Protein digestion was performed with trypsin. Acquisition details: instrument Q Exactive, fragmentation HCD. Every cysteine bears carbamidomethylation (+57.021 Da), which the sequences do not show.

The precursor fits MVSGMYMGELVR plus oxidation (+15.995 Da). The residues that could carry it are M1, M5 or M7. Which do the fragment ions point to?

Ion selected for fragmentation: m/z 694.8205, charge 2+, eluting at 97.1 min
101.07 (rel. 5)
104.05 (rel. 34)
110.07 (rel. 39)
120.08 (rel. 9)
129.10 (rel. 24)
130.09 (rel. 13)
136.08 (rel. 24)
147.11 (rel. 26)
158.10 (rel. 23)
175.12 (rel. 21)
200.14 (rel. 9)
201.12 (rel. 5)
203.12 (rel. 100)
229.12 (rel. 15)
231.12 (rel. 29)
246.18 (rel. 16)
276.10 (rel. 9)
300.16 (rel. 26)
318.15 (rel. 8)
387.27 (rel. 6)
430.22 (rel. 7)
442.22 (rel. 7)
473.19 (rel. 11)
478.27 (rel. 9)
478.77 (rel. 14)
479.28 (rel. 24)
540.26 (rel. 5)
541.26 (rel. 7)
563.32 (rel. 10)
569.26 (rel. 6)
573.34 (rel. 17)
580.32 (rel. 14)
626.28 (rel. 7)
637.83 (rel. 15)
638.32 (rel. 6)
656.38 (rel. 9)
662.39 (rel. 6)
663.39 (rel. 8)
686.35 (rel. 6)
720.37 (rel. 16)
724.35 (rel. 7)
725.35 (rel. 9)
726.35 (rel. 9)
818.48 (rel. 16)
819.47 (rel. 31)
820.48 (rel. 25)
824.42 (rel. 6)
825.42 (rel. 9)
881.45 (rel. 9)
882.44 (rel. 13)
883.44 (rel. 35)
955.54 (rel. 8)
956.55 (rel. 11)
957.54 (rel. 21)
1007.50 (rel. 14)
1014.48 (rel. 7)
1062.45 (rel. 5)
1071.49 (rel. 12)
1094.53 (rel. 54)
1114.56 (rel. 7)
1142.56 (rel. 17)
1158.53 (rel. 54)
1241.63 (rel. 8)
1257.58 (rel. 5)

The modification is located at M7, i.e. MVSGMYM(+15.99)GELVR. Take y7(2+) at 442.22, y6 at 720.37 and y7 at 883.44: this evidence fits M7 and not M5. It is M7, and not M1, that fits b2 at 231.12, y7 at 883.44 and y10 at 1158.53.

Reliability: 99%
Assignments:
175.12,y1
387.27,y3
573.34,y5
720.37,y6
883.44,y7
442.22,y7(2+)
1014.48,y8
1071.49,y9
1158.53,y10
231.12,b2
318.15,b3
1007.50,y9-64
1094.53,y10-64
203.12,a2
276.10,int. SGM
104.05,imm M
136.08,imm Y
Likely co-fragmented peptide: IDAMHGVVGPYVK, 2+, precursor 693.37. Ions: y1 147.11, b2 229.12, y2 246.18, b3 300.16, y5 563.32, y6 662.39, b7 724.35, y8 818.48, y9 955.54